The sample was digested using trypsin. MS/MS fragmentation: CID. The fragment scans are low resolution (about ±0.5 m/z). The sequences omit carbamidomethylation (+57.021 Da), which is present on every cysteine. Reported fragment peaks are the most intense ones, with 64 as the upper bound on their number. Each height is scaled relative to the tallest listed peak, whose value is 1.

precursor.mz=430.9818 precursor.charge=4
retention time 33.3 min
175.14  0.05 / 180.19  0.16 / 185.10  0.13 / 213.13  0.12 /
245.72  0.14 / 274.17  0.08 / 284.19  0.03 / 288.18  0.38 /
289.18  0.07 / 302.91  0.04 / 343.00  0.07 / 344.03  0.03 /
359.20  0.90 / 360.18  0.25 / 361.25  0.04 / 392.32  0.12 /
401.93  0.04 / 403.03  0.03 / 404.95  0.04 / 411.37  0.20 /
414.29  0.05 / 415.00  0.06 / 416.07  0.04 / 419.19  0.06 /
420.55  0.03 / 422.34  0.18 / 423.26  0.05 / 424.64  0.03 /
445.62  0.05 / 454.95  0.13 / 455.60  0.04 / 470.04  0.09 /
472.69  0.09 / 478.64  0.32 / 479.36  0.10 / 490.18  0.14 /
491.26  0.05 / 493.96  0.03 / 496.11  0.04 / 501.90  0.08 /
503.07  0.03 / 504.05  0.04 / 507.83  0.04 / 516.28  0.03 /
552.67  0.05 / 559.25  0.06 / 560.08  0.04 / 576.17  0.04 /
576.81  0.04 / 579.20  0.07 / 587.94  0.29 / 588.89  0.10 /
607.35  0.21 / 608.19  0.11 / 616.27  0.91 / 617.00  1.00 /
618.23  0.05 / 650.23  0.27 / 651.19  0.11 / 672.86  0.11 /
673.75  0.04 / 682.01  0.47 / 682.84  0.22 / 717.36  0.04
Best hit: LKTDKPYGVN(deam)GGMALR - very likely, 95%
Modified residues: deamidation on N10
Calculated monoisotopic mass: 1719.8978 Da
Precursor error: +0.2 ppm
Share of listed intensity explained: 55%
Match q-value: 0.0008
Neutral mass: 1719.898 Da
Assignments: {"y1": 175.14, "y3++": 180.19, "y4++": 245.72, "y5++": 274.17, "y2": 288.18, "y3": 359.20, "y3 iso1": 360.18, "b11+++": 392.32, "b12+++": 411.37, "b14+++": 478.64, "y4": 490.18, "y4 iso1": 491.26, "b9++": 501.90, "b11++": 587.94, "b12-H2O++": 607.35, "b12++": 616.27, "b13-H2O++": 672.86, "b13++": 682.01, "b14++": 717.36}